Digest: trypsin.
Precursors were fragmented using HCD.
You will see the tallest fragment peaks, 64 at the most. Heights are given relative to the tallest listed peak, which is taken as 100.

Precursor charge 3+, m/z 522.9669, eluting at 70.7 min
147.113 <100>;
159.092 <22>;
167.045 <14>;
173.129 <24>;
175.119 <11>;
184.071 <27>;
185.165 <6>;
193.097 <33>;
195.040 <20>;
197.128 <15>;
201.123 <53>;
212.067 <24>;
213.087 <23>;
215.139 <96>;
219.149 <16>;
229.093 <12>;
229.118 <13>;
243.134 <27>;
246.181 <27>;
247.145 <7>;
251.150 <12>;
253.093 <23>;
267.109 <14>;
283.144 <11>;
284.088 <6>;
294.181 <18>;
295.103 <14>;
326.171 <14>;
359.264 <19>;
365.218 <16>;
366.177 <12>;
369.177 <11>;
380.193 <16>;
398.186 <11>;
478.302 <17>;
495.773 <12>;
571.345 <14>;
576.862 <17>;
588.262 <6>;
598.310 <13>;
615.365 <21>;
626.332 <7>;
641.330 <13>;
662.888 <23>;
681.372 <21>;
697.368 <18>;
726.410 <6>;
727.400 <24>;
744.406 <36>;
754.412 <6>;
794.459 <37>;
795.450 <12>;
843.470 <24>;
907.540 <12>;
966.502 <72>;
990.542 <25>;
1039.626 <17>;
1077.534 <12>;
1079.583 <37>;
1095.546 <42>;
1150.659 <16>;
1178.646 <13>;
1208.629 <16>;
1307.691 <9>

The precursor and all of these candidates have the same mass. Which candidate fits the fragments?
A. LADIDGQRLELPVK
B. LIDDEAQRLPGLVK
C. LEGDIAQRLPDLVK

Pick C, LEGDIAQRLPDLVK.

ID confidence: 99%
Assignments: {"y(1)": 147.113, "a(2)": 215.139, "b(2)": 243.134, "y(2)": 246.181, "int LPD": 326.171, "y(3)": 359.264, "y(5)": 571.345, "y(10)^2": 576.862, "y(12)^2": 662.888, "y(13)^2": 727.400, "y(9)": 1039.626, "b(11)": 1208.629}